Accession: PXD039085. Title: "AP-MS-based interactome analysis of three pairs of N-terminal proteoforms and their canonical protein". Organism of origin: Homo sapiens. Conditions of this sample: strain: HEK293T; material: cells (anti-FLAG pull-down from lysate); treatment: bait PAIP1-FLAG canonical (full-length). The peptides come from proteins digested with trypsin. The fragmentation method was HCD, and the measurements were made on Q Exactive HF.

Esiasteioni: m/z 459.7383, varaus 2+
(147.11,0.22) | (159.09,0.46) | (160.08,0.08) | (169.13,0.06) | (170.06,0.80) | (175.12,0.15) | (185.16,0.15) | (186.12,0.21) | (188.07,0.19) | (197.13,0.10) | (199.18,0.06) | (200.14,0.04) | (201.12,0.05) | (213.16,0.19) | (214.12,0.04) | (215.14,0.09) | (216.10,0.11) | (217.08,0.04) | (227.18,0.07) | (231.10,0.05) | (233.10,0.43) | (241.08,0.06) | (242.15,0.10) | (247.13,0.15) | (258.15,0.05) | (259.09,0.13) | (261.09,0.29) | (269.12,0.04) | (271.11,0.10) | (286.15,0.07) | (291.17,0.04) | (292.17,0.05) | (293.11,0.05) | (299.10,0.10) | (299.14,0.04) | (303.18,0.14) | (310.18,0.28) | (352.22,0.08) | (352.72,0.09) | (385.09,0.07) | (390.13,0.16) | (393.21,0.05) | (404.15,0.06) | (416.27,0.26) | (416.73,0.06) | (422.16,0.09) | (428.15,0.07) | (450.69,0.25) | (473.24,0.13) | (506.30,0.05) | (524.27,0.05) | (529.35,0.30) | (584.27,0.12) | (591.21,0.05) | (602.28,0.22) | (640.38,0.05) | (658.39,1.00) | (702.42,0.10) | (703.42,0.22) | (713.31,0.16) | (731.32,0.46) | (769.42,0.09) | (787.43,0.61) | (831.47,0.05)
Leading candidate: MEEIIQR [99%]
PTMs: none | Molecular formula: C38H67N11O13S | Precursor mass error: -2.2 ppm | Share of listed intensity explained: 32% | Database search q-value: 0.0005 | Source protein: Polyadenylate-binding protein-interacting protein 1 (PAIP1, Q9H074) | Protein positions: 342-348 | Precursor neutral mass: 917.462 Da
Peak identities: y1 175.12, a2 233.10, b2 261.09, y2-NH3 286.15, y2 303.18, b3 390.13, y4 529.35, y5-H2O 640.38, y5 658.39, y6-H2O 769.42, y6 787.43